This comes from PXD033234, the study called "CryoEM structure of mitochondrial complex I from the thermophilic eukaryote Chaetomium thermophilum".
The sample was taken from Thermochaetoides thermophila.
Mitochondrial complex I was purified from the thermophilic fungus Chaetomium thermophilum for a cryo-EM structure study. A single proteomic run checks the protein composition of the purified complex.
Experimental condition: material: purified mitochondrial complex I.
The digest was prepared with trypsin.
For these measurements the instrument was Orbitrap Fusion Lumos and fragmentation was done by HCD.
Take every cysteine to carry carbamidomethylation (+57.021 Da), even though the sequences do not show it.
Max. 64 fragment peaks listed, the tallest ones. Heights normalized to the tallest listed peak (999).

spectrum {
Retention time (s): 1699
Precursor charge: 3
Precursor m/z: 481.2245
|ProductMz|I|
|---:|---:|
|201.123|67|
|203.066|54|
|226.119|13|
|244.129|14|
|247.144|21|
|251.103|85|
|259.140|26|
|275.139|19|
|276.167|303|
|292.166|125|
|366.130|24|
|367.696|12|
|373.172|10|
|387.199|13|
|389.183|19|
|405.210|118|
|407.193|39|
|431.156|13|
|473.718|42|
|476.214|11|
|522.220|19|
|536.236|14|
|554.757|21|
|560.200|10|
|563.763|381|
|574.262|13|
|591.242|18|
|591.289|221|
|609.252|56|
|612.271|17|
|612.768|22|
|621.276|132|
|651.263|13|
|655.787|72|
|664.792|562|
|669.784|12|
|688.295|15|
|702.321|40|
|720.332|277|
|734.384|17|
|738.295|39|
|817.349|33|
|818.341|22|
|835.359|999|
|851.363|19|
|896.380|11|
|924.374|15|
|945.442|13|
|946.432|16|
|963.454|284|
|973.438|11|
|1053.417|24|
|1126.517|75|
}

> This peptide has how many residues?
11 residues in total.

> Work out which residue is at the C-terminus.
Arginine [R].

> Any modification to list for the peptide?
No.

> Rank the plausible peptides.
  ISDYKDEWETR (99%)

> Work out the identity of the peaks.
201.123 (b2) | 203.066 (internal-SD) | 244.129 (internal-KD) | 259.140 (y2-NH3) | 276.167 (y2) | 292.166 (internal-YK) | 366.130 (internal-SDY) | 373.172 (internal-KDE) | 387.199 (y3-H2O) | 405.210 (y3) | 407.193 (internal-DYK) | 431.156 (internal-DEW) | 473.718 (y7-NH3++) | 522.220 (internal-DYKD) | 536.236 (internal-YKDE) | 554.757 (y8-H2O++) | 560.200 (internal-DEWE) | 563.763 (y8++) | 574.262 (y4-NH3) | 591.289 (y4) | 612.271 (y9-H2O++) | 612.768 (y9-NH3++) | 621.276 (y9++) | 655.787 (y10-H2O++) | 664.792 (y10++) | 702.321 (y5-H2O) | 720.332 (y5) | 817.349 (y6-H2O) | 835.359 (y6) | 945.442 (y7-H2O) | 946.432 (y7-NH3) | 963.454 (y7) | 1126.517 (y8)

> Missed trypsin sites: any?
The missed-cleavage count is 1, with no cut after K5.

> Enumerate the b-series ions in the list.
b2.

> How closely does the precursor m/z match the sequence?
The theoretical value, m/z 481.2247, yields a relative error of -0.3 ppm.

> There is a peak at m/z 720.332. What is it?
m/z 720.332 is assigned as y5, that is, the last 5 residues (EWETR), charge 1+.